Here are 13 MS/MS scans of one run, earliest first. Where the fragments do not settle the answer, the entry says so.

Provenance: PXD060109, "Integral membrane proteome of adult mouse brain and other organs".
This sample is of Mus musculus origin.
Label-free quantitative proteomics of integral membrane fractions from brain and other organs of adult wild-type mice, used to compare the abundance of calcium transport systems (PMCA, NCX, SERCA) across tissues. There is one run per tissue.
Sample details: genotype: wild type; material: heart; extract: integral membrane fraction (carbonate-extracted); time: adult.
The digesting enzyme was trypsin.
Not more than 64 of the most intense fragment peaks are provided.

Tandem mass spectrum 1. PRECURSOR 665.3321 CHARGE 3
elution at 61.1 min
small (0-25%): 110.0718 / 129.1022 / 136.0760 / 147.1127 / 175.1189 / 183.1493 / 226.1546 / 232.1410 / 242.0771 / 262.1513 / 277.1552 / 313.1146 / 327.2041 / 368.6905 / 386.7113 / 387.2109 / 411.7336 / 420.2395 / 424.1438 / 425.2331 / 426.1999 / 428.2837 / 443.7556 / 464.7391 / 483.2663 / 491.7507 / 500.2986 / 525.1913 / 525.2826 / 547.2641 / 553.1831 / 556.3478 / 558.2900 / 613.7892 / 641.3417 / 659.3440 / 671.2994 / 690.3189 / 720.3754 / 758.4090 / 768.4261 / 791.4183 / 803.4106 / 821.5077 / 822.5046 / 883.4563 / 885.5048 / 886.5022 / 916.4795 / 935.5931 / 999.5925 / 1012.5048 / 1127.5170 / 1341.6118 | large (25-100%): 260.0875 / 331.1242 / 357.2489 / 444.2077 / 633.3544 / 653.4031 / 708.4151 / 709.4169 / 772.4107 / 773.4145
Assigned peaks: 147.1127 y(1), 357.2489 y(3), 428.2837 y(4), 556.3478 y(6), 653.4031 y(7), 327.2041 y(7)(2+), 768.4261 y(8), 883.4563 y(9), 1012.5048 y(10), 1127.5170 y(11), 525.2826 b(4), 491.7507 b(8)(2+), 613.7892 b(10)(2+), 1341.6118 b(11), 671.2994 b(11)(2+), 129.1022 y(1)-H2O, 368.6905 b(6)-H2O(2+), 425.2331 b(7)-H2O(2+), 547.2641 b(9)-H2O(2+)
Top hit: (fo)-RKPDQTLDEDDPGAAPLK - 20% or RKPDQT(fo)LDEDDPGAAPLK - 15% or RK(fo)PDQTLDEDDPGAAPLK - 5% or another sequence or form - 60%
The site of the modification is ambiguous.

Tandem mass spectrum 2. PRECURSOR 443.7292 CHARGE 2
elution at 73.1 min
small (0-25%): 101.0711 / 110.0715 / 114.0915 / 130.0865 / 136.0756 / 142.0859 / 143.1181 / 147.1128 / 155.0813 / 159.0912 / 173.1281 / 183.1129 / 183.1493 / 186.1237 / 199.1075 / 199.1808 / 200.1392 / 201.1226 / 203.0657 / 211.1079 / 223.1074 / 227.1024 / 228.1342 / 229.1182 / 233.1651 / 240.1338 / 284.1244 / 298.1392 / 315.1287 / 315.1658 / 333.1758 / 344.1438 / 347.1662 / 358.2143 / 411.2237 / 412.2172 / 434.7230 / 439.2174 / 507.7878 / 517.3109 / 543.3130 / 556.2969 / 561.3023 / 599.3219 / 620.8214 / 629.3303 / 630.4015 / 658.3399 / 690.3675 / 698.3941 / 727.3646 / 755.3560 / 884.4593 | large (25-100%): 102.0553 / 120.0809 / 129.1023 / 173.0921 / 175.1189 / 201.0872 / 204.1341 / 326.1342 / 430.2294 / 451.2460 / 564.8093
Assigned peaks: 147.1128 y(1), 204.1341 y(2), 333.1758 y(3), 430.2294 y(4), 543.3130 y(5), 658.3399 y(6), 142.0859 b(1), 229.1182 b(2), 344.1438 b(3), 129.1023 y(1)-H2O, 130.0865 y(1)-NH3, 186.1237 y(2)-H2O, 315.1658 y(3)-H2O, 412.2172 y(4)-H2O, 727.3646 y(7)-H2O, 211.1079 b(2)-H2O, 326.1342 b(3)-H2O, 439.2174 b(4)-H2O, 114.0915 a(1), 201.1226 a(2), 434.7230 precursor-H2O(2+), 284.1244 internal PEG, 102.0553 imm(E)
Top hit: (fo)-LSDIPEGK - 55% or LS(fo)DIPEGK - 35%
The site of the modification is ambiguous.
Protein: Cytochrome b-c1 complex subunit Rieske, mitochondrial (Uqcrfs1, Q9CR68)

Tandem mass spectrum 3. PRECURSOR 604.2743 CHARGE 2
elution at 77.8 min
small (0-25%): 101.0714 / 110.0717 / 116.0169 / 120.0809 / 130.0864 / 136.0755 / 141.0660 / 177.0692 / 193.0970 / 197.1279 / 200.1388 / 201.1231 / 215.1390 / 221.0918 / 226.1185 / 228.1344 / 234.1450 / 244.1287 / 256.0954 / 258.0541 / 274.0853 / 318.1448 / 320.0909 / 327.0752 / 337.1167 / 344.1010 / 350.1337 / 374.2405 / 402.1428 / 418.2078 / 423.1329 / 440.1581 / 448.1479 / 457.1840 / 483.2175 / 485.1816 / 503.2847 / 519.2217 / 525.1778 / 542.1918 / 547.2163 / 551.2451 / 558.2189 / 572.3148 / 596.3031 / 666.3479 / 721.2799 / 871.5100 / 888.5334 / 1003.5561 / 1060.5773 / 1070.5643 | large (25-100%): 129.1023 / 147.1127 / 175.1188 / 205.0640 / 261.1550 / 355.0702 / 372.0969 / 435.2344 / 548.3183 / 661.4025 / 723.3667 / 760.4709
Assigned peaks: 147.1127 y(1), 261.1550 y(2), 374.2405 y(3), 503.2847 y(4), 666.3479 y(5), 723.3667 y(6), 258.0541 b(2), 372.0969 b(3), 485.1816 b(4), 129.1023 y(1)-H2O, 130.0864 y(1)-NH3, 244.1287 y(2)-NH3, 355.0702 b(3)-NH3, 525.1778 b(5)-NH3, 344.1010 a(3), 457.1840 a(4), 350.1337 internal GYE, 136.0755 imm(Y)
Top hit: C(cam)N(-nh3)NLGYEINK - 45% or C(cam)NN(-nh3)LGYEINK - 25% or another sequence or form - 30%
The site of the modification is ambiguous.

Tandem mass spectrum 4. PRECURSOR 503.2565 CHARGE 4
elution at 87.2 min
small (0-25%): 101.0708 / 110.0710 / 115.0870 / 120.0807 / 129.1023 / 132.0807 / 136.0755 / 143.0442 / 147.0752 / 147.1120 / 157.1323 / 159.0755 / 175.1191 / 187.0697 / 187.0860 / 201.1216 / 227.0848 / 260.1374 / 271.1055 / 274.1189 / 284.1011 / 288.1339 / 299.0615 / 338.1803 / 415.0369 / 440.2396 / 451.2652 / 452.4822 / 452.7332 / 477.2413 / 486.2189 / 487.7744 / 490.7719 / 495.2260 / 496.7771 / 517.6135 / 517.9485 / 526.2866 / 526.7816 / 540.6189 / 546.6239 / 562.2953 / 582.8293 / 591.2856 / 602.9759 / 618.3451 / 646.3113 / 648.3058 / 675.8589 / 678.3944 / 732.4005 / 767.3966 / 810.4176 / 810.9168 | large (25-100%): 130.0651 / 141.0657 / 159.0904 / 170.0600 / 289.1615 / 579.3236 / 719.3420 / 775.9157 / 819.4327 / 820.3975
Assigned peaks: 175.1191 y(1), 338.1803 y(2), 451.2652 y(3), 579.3236 y(4), 678.3944 y(5), 496.7771 y(7)(2+), 675.8589 y(10)(2+), 732.4005 y(11)(2+), 775.9157 y(12)(2+), 517.6135 y(12)(3+), 819.4327 y(13)(2+), 546.6239 y(13)(3+), 187.0697 b(2), 562.2953 y(4)-NH3, 487.7744 y(7)-H2O(2+), 767.3966 y(12)-NH3(2+), 810.9168 y(13)-NH3(2+), 159.0755 a(2), 201.1216 internal SL, 274.1189 internal WS, 101.0708 imm(Q), 136.0755 imm(Y), 159.0904 imm(W), 517.9485 y(12)(3+)+i
Top hit: ADWSSLSRDEK(cam)VQLYR - 65% or ADWSSLSRDE(cam)KVQLYR - 5% or another sequence or form - 30%
The site of the modification is ambiguous.

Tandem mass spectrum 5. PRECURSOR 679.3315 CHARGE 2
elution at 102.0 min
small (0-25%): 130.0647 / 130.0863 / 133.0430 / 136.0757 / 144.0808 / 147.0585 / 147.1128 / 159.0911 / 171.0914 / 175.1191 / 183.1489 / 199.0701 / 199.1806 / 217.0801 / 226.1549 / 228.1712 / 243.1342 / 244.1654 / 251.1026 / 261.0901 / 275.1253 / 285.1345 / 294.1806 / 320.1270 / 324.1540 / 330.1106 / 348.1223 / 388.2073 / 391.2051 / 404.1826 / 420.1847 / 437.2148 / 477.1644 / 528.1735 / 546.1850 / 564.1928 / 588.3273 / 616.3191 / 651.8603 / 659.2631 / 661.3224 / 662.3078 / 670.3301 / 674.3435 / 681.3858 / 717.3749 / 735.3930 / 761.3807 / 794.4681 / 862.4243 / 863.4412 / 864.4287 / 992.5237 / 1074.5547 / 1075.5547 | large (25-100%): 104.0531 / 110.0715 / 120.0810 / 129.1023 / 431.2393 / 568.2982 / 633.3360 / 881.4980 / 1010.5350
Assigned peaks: 147.1128 y(1), 294.1806 y(2), 431.2393 y(3), 568.2982 y(4), 681.3858 y(5), 794.4681 y(6), 881.4980 y(7), 1010.5350 y(8), 217.0801 b(2), 348.1223 b(3), 477.1644 b(4), 564.1928 b(5), 129.1023 y(1)-H2O, 130.0863 y(1)-NH3, 992.5237 y(8)-H2O, 199.0701 b(2)-H2O, 330.1106 b(3)-H2O, 546.1850 b(5)-H2O, 659.2631 b(6)-H2O, 320.1270 a(3), 670.3301 precursor-H2O(2+), 261.0901 internal ME, 275.1253 internal HH, 285.1345 internal HF, 388.2073 internal IHH, 104.0531 imm(M), 110.0715 imm(H), 120.0810 imm(F)
Top hit: (fo)-TSMESLIHHFK - 85% or another sequence or form - 15%
PTMs: formylation on the N-terminus
Bond coverage: 9 of 10
Protein: NADH dehydrogenase [ubiquinone] iron-sulfur protein 2, mitochondrial (Ndufs2, Q91WD5)

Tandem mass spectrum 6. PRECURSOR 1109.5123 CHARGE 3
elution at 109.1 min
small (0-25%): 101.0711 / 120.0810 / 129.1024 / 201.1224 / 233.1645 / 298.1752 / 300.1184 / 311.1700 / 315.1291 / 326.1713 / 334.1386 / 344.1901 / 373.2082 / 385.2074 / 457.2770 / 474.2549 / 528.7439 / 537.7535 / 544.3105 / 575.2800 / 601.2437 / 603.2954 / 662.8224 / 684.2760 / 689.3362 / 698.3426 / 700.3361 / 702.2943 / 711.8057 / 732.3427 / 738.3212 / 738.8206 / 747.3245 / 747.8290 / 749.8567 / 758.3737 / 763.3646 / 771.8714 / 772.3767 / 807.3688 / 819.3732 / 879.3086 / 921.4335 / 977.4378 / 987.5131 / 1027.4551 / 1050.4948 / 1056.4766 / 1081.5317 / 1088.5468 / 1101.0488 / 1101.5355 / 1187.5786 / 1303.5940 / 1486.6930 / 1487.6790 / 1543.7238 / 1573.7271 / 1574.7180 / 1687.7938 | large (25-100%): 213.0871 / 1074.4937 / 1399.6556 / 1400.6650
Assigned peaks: 373.2082 y(3), 474.2549 y(4), 603.2954 y(5), 732.3427 y(6), 819.3732 y(7), 977.4378 y(9), 1074.4937 y(10), 537.7535 y(10)(2+), 1187.5786 y(11), 1399.6556 y(13), 700.3361 y(13)(2+), 1486.6930 y(14), 1573.7271 y(15), 201.1224 b(2), 457.2770 b(4), 544.3105 b(5), 921.4335 b(8), 1050.4948 b(9), 711.8057 b(13)(2+), 747.3245 b(14)(2+), 129.1024 y(1)-H2O, 1056.4766 y(10)-H2O, 528.7439 y(10)-H2O(2+), 311.1700 b(3)-H2O, 662.8224 b(13)-H3PO4(2+), 698.3426 b(14)-H3PO4(2+), 738.3212 b(14)-H2O(2+), 738.8206 b(14)-NH3(2+), 771.8714 b(15)-H3PO4(2+), 213.0871 internal PD, 300.1184 internal SPD, 315.1291 internal GADA, 326.1713 internal PDI, 334.1386 internal DAF, 344.1901 internal SQK, 385.2074 internal ISSP, 601.2437 internal PGTSEE, 101.0711 imm(Q), 120.0810 imm(F), 747.8290 b(14)(2+)+i, 772.3767 b(15)-H3PO4(2+)+i, 1400.6650 y(13)+i, 1574.7180 y(15)+i
Top hit: LSQKSPS(ph)LEEGADAFISSPDIPGTSEETPEK - 75% or LSQKS(ph)PSLEEGADAFISSPDIPGTSEETPEK - 15%
The site of the modification is ambiguous.
Protein: Large neutral amino acids transporter small subunit 3 (Slc43a1, Q8BSM7)

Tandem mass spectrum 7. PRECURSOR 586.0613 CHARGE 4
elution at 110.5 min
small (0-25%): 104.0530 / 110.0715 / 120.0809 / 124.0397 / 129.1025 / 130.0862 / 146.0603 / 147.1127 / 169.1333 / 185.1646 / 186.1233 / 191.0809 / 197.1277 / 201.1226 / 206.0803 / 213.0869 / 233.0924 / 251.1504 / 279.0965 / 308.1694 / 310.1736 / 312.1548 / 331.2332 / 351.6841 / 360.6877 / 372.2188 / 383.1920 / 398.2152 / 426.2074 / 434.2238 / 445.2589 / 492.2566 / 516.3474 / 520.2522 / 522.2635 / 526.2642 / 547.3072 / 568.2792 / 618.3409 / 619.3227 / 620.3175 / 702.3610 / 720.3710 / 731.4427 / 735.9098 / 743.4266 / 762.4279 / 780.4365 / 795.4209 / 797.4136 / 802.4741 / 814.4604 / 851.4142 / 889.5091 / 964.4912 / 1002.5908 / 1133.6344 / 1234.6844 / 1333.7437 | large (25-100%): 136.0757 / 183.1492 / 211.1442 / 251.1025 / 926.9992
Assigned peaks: 147.1127 y(1), 331.2332 y(3), 516.3474 y(4), 731.4427 y(6), 802.4741 y(7), 889.5091 y(8), 445.2589 y(8)(2+), 1002.5908 y(9), 1133.6344 y(10), 1234.6844 y(11), 1333.7437 y(12), 735.9098 y(13)(2+), 926.9992 y(17)(2+), 618.3409 y(17)(3+), 279.0965 b(2), 129.1025 y(1)-H2O, 130.0862 y(1)-NH3, 762.4279 y(14)-H2O(2+), 568.2792 b(5)-H2O, 251.1025 a(2), 183.1492 internal PL-CO, 201.1226 internal VT, 211.1442 internal PL, 213.0869 internal PD, 308.1694 internal VAH, 312.1548 internal PDV, 383.1920 internal PDVA, 520.2522 internal PDVAH, 619.3227 internal PDVAHV, 104.0530 imm(M), 110.0715 imm(H), 136.0757 imm(Y)
Top hit: DYPLPDVAHVTMLSASQK(cam)ALK - 90%
PTMs: carbamidomethylation on K18
Bond coverage: 13 of 20
Protein: Cytochrome c oxidase subunit 4 isoform 1, mitochondrial (Cox4i1, P19783)

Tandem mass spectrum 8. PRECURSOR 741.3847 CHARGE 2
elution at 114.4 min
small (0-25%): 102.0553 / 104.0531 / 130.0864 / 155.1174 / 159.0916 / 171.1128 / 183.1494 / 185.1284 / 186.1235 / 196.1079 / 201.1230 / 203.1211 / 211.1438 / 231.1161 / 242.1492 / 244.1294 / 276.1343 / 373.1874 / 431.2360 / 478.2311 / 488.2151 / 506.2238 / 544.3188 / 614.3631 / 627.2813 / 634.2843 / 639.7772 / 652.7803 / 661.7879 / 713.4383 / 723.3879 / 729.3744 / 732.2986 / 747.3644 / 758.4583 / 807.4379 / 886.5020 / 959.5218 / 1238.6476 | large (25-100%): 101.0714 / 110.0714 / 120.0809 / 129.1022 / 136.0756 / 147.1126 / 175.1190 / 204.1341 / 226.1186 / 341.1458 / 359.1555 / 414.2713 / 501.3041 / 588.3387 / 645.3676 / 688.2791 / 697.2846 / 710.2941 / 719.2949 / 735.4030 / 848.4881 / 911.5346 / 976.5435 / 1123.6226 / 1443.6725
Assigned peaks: 147.1126 y(1), 204.1341 y(2), 414.2713 y(4), 501.3041 y(5), 588.3387 y(6), 735.4030 y(7), 848.4881 y(8), 976.5435 y(9), 1123.6226 y(10), 1238.6476 y(11), 244.1294 b(2), 359.1555 b(3), 506.2238 b(4), 634.2843 b(5), 747.3644 b(6), 129.1022 y(1)-H2O, 130.0864 y(1)-NH3, 186.1235 y(2)-H2O, 959.5218 y(9)-NH3, 226.1186 b(2)-H2O, 341.1458 b(3)-H2O, 488.2151 b(4)-H2O, 478.2311 a(4), 171.1128 internal LG, 183.1494 internal PL-CO, 211.1438 internal PL, 242.1492 internal QL, 276.1343 internal FQ, 101.0714 imm(Q), 120.0809 imm(F)
Top hit: (fo)-SKDFQLFSSPLGK - 80% or S(fo)KDFQLFSSPLGK - 5% or another sequence or form - 15%
The site of the modification is ambiguous.
Protein: Serotransferrin (Tf, Q921I1)

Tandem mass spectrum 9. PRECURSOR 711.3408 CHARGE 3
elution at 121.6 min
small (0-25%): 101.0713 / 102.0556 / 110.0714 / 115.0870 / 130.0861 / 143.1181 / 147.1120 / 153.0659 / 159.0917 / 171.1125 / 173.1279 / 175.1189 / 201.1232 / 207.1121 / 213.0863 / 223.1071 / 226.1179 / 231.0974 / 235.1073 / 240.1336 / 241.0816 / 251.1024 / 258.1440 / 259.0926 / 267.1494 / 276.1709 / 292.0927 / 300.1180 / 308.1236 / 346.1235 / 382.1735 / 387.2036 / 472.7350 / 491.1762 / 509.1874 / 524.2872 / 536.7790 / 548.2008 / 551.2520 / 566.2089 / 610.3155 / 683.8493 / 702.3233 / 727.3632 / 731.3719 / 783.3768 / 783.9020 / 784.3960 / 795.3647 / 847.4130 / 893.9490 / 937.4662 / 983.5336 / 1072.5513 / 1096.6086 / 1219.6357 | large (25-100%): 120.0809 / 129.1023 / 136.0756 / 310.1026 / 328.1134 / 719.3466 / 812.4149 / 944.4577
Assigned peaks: 175.1189 y(1), 226.1179 y(3)(2+), 719.3466 y(6), 847.4130 y(7), 944.4577 y(8), 472.7350 y(8)(2+), 1072.5513 y(9), 536.7790 y(9)(2+), 610.3155 y(10)(2+), 683.8493 y(11)(2+), 727.3632 y(12)(2+), 783.9020 y(13)(2+), 812.4149 y(14)(2+), 893.9490 y(15)(2+), 937.4662 y(16)(2+), 259.0926 b(2), 346.1235 b(3), 509.1874 b(4), 566.2089 b(5), 702.3233 y(6)-NH3, 241.0816 b(2)-H2O, 328.1134 b(3)-H2O, 491.1762 b(4)-H2O, 548.2008 b(5)-H2O, 231.0974 a(2), 143.1181 internal GL-CO, 171.1125 internal GL, 173.1279 internal LS-CO, 201.1232 internal LS, 207.1121 internal SF-CO, 223.1071 internal SY-CO, 235.1073 internal SF, 240.1336 internal GLS-H2O, 251.1024 internal SY, 258.1440 internal GLS, 276.1709 internal FK, 308.1236 internal SYG, 382.1735 internal SFF, 101.0713 imm(Q), 102.0556 imm(E), 120.0809 imm(F), 136.0756 imm(Y)
Top hit: (fo)-ETSYGLSFFKPQPGNFER - 75% or ET(fo)SYGLSFFKPQPGNFER - 15%
The site of the modification is ambiguous.
Protein: Sorting and assembly machinery component 50 homolog (Samm50, Q8BGH2)

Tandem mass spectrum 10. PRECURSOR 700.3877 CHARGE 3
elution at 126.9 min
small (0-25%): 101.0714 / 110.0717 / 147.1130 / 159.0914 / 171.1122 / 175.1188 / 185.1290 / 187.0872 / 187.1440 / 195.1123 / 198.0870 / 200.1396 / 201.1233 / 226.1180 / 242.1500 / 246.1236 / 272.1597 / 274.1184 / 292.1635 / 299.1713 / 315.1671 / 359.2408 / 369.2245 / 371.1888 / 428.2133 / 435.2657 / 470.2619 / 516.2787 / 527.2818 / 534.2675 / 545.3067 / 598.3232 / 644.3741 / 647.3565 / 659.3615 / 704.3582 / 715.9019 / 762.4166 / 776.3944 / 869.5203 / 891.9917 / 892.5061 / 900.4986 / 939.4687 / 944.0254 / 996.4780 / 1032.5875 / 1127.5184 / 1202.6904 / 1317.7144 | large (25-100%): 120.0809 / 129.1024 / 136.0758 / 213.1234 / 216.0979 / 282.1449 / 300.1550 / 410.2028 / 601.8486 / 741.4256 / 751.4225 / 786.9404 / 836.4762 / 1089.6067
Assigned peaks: 175.1188 y(1), 359.2408 y(3), 644.3741 y(6), 741.4256 y(7), 869.5203 y(8), 435.2657 y(8)(2+), 1032.5875 y(9), 1089.6067 y(10), 545.3067 y(10)(2+), 1202.6904 y(11), 601.8486 y(11)(2+), 1317.7144 y(12), 659.3615 y(12)(2+), 715.9019 y(13)(2+), 751.4225 y(14)(2+), 786.9404 y(15)(2+), 836.4762 y(16)(2+), 900.4986 y(17)(2+), 944.0254 y(18)(2+), 213.1234 b(2), 300.1550 b(3), 428.2133 b(4), 527.2818 b(5), 598.3232 b(6), 891.9917 y(17)-NH3(2+), 195.1123 b(2)-H2O, 282.1449 b(3)-H2O, 410.2028 b(4)-H2O, 185.1290 a(2), 272.1597 a(3), 171.1122 internal VA, 198.0870 internal SQ-H2O, 216.0979 internal SQ, 242.1500 internal VAA, 292.1635 internal YK, 299.1713 internal QVA, 315.1671 internal SQV, 101.0714 imm(Q), 136.0758 imm(Y)
Top hit: (fo)-IASQVAALDLGYKPGVEAIR - 85% or another sequence or form - 15%
PTMs: formylation on the N-terminus
Bond coverage: 15 of 19
Protein: NADH-ubiquinone oxidoreductase 75 kDa subunit, mitochondrial (Ndufs1, Q91VD9)

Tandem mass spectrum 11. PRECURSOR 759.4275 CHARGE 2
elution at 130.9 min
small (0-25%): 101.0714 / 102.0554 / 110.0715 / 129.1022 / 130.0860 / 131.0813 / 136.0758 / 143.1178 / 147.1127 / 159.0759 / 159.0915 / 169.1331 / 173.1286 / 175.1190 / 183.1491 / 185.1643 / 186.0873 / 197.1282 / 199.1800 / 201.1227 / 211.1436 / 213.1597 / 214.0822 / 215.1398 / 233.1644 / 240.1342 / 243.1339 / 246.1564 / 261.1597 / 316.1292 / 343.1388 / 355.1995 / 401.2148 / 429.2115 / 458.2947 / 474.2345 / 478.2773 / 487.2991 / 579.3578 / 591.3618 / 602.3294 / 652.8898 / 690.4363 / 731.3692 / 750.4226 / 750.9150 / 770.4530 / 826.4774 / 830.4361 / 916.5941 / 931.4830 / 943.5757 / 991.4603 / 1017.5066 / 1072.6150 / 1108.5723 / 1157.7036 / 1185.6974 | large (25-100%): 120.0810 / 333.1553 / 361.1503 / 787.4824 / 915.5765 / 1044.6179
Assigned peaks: 175.1190 y(1), 478.2773 y(4), 591.3618 y(5), 690.4363 y(6), 787.4824 y(7), 915.5765 y(8), 458.2947 y(8)(2+), 1044.6179 y(9), 1157.7036 y(10), 579.3578 y(10)(2+), 652.8898 y(11)(2+), 214.0822 b(2), 361.1503 b(3), 474.2345 b(4), 731.3692 b(6), 770.4530 y(7)-NH3, 343.1388 b(3)-H2O, 186.0873 a(2), 333.1553 a(3), 750.4226 precursor-H2O(2+), 750.9150 precursor-NH3(2+), 169.1331 internal PV-CO, 185.1643 internal VL-CO, 197.1282 internal PV, 213.1597 internal VL, 215.1398 internal LE-CO, 233.1644 internal FL-CO, 243.1339 internal LE, 261.1597 internal FL, 355.1995 internal EKP, 102.0554 imm(E), 120.0810 imm(F)
Top hit: (fo)-ANFLEKPVLGFVR - 85% or another sequence or form - 15%
PTMs: formylation on the N-terminus
Bond coverage: 9 of 12
Protein: Band 3 anion transport protein (Slc4a1, P04919)

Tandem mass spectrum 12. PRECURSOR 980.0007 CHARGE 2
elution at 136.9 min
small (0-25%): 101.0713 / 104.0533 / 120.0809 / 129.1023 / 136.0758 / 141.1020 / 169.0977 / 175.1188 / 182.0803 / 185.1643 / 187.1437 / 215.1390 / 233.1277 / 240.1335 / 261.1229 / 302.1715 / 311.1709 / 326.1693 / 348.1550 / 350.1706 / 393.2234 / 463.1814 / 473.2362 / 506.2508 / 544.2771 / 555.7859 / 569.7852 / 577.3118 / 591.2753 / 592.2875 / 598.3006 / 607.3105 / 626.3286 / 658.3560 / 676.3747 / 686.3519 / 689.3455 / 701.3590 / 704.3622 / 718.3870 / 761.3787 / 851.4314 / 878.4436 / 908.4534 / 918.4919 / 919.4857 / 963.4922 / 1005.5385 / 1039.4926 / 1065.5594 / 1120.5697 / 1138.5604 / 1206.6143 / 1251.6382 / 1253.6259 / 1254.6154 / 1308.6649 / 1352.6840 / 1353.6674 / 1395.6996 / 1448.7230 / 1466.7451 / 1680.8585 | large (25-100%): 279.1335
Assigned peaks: 182.0803 y(1), 279.1335 y(2), 350.1706 y(3), 607.3105 y(6), 215.1390 b(2), 918.4919 b(8), 1065.5594 b(9), 1253.6259 b(11), 1352.6840 b(12), 1680.8585 b(16), 261.1229 y(2)-H2O, 1466.7451 y(14)-H2O, 544.2771 b(5)-H2O, 187.1437 a(2), 141.1020 internal AP-CO, 169.0977 internal AP, 348.1550 internal PYS, 463.1814 internal PYSD, 591.2753 internal PYSDK, 704.3622 internal PYSDKL, 104.0533 imm(M), 120.0809 imm(F), 136.0758 imm(Y)
Top hit: TIPYSDKLFGMVLGSAPY - 90%
PTMs: none
Bond coverage: 8 of 17
Protein: MICOS complex subunit Mic60 (Immt, Q8CAQ8)
Peptide ends: one end was not made by the enzyme

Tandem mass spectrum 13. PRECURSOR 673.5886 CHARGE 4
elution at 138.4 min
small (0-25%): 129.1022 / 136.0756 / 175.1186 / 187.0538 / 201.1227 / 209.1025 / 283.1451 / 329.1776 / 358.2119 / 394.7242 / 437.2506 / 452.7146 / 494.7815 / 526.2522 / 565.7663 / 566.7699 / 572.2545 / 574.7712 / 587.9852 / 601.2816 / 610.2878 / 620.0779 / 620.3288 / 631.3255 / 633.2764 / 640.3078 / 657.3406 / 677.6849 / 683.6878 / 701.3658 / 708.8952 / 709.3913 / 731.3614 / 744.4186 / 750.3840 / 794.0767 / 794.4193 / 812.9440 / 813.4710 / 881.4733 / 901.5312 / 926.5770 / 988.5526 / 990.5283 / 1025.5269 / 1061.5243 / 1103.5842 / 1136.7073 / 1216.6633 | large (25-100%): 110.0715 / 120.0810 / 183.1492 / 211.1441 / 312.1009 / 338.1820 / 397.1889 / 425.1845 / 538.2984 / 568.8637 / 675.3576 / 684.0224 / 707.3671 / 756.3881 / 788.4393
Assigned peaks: 175.1186 y(1), 338.1820 y(2), 437.2506 y(3), 538.2984 y(4), 675.3576 y(5), 788.4393 y(6), 394.7242 y(6)(2+), 901.5312 y(7), 988.5526 y(8), 494.7815 y(8)(2+), 1103.5842 y(9), 1216.6633 y(10), 708.8952 y(12)(2+), 744.4186 y(13)(2+), 812.9440 y(14)(2+), 881.4733 y(15)(2+), 587.9852 y(15)(3+), 683.6878 y(18)(3+), 707.3671 y(19)(3+), 756.3881 y(20)(3+), 794.0767 y(21)(3+), 620.0779 y(22)(4+), 312.1009 b(3), 425.1845 b(4), 572.2545 b(5), 657.3406 y(5)-H2O, 329.1776 y(5)-H2O(2+), 187.0538 a(2), 397.1889 a(4), 183.1492 internal PL-CO, 201.1227 internal SL, 209.1025 internal HA, 211.1441 internal PL, 358.2119 internal PLF, 110.0715 imm(H), 120.0810 imm(F), 136.0756 imm(Y), 620.3288 y(22)(4+)+i, 684.0224 y(18)(3+)+i, 709.3913 y(12)(2+)+i
Top hit: C(pyrocam)APLFAGTEHHASLIDSLLHTVYR - 70% or another sequence or form - 30%